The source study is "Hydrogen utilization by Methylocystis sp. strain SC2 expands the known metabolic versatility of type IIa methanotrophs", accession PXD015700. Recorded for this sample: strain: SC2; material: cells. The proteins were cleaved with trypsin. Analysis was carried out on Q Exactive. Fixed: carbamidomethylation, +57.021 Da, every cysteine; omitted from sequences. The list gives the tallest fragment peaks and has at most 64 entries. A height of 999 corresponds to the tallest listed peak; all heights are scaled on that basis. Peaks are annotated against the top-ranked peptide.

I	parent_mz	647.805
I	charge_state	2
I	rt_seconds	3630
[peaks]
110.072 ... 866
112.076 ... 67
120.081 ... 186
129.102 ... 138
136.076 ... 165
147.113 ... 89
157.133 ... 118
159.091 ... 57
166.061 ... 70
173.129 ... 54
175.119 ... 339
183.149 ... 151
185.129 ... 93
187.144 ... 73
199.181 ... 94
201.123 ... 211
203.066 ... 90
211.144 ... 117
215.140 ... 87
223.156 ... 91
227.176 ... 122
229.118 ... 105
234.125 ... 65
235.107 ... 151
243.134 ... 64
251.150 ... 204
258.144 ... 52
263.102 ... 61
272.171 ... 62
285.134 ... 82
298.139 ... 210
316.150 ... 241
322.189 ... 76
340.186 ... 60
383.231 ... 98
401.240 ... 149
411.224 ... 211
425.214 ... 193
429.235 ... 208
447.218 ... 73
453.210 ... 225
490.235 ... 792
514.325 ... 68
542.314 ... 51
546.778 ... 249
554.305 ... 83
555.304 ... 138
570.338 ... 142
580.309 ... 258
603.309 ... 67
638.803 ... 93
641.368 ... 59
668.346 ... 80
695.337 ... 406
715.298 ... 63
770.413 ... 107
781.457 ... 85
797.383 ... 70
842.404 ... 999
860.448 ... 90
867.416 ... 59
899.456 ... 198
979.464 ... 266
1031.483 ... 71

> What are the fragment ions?
  842.404 y6+
  110.072 H immonium
  490.235 y7++
  695.337 y5+
  175.119 y1+
  979.464 y7+
  580.309 y4+
  546.778 y8++
  316.150 b3+
  453.210 b4+
  201.123 int DL-CO
  298.139 b3-H2O+
  251.150 int LH
  425.214 a4+
  120.081 F immonium
  136.076 Y immonium
  235.107 int FD-CO
  229.118 int DL
  638.803 parent-H2O++
  223.156 int LH-CO
  203.066 b2+
  285.134 int HF
  715.298 b6+
  263.102 int FD

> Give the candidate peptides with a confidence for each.
SDLHFDLYER, very strong

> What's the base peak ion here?
m/z 842.404 represents y6+, namely the last 6 residues (FDLYER), charge 1+.

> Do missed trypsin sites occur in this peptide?
No missed cleavages.

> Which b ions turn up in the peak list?
b2, b3, b4 and b6.